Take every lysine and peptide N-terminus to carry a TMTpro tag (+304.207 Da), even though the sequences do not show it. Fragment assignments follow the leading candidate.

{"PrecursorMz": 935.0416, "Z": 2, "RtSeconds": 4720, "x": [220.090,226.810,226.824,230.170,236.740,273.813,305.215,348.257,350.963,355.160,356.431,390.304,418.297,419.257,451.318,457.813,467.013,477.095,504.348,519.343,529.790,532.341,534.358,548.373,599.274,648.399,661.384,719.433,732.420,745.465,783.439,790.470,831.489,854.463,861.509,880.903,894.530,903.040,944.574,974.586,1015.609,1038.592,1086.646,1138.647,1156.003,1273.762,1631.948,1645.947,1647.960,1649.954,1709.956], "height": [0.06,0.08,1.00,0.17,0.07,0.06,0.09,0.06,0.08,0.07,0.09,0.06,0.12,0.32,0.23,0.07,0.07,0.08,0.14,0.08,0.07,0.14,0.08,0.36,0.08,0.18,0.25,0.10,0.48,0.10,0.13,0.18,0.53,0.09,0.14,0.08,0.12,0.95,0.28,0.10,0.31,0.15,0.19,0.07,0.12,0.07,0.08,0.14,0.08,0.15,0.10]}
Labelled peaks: [(305.215, "cleaved tag"), (419.257, "b_1"), (451.318, "y_1"), (504.348, "a_2"), (532.341, "b_2"), (661.384, "b_3"), (732.420, "b_4"), (783.439, "y_4"), (831.489, "b_5"), (854.463, "y_5"), (944.574, "b_6"), (1015.609, "b_7"), (1038.592, "y_7"), (1086.646, "b_8")]
Possible sequences:
- NIEAVLAASNMK (0.85)
- none of these (0.15)
PTMs: only the fixed ones; Elemental formula: C69[13C]14H143N17[15N]4O24S; Theoretical neutral mass: 1868.0687 Da; Share of listed intensity explained: 37%; Bonds covered: 9 of 11; Measured neutral mass: 1868.069 Da; Stretches of unproven order: S9-M11

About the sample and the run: Digestion of the proteins employed trypsin. The instrument was Orbitrap Fusion Lumos.